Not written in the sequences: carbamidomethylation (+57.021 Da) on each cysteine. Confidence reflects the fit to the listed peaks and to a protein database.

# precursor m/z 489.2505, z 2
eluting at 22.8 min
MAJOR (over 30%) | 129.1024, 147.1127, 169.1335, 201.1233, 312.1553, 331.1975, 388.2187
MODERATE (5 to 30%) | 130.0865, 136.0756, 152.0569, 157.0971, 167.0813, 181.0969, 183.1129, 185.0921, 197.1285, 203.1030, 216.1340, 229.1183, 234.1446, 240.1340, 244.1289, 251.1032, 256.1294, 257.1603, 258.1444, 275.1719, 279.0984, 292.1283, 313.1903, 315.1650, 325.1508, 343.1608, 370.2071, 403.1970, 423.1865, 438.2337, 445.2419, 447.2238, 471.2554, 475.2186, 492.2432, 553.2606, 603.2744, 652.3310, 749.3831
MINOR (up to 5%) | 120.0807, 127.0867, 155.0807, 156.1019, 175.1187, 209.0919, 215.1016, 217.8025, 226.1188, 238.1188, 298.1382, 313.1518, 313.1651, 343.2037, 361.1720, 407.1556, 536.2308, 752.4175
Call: VEPVDYQK
Confidence: 99%
Formula: C44H68N10O15 | Organism: Proteus mirabilis
Interpreted peaks: 147.1127 is y1, 275.1719 is y2, 438.2337 is y3, 553.2606 is y4, 652.3310 is y5, 749.3831 is y6, 229.1183 is b2, 129.1024 is y1-H2O, 130.0865 is y1-NH3, 257.1603 is y2-H2O, 258.1444 is y2-NH3, 536.2308 is y4-NH3, 201.1233 is a2, 312.1553 is internal PVD, 407.1556 is internal DYQ, 475.2186 is internal PVDY, 603.2744 is internal PVDYQ, 136.0756 is immonium Y

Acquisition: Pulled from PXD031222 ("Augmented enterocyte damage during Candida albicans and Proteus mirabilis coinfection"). Species in the dataset: Candida albicans and Proteus mirabilis HI4320. Proteolysis was carried out with trypsin. Note that the instrument was Q Exactive HF.